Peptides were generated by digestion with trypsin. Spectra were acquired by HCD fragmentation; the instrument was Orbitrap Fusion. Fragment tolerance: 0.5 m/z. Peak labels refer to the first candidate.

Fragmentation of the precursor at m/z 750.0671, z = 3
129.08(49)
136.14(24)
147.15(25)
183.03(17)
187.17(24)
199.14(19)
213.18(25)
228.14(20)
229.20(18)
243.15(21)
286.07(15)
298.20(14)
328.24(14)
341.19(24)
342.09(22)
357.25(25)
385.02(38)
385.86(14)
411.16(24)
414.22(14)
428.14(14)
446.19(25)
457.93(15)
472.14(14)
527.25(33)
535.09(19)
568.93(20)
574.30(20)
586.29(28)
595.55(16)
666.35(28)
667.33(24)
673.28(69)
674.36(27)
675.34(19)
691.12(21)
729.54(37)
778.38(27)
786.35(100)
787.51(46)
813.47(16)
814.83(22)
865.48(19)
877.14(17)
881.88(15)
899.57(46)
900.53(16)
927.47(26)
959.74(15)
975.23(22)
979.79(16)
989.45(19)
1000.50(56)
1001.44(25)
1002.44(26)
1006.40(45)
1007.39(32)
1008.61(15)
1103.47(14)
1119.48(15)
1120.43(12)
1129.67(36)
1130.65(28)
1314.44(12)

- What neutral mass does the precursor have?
  From (m/z − 1.00728) × 3 we get 2247.179 Da.

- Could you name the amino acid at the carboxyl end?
  Lysine, symbol K.

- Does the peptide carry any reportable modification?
  The answer is no.

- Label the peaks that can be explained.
  129.08 is y1-H2O+; 136.14 is Y immonium; 147.15 is y1+; 243.15 is b4++ or y2-NH3+; 357.25 is b3+; 428.14 is y3-H2O+; 446.19 is y3+; 574.30 is y4+; 666.35 is b11-H2O++; 673.28 is y5+; 674.36 is y5+ 13C; 786.35 is y6+; 787.51 is y6+ 13C; 899.57 is y7+; 900.53 is y7+ 13C; 989.45 is b8-NH3+; 1000.50 is y8+; 1001.44 is y8+ 13C; 1006.40 is b8+; 1007.39 is b8+ 13C; 1119.48 is b9+; 1120.43 is b9+ 13C; 1129.67 is y9+; 1130.65 is y9+ 13C

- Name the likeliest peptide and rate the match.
  IDQKYDNELETILVQWIK (99%)

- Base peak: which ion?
  For m/z 786.35, the assignment is y6+: the last 6 residues (LVQWIK), charge 1+.

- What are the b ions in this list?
  b3, b8 and b9.

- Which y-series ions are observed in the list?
  y1, y3, y4, y5, y6, y7, y8 and y9.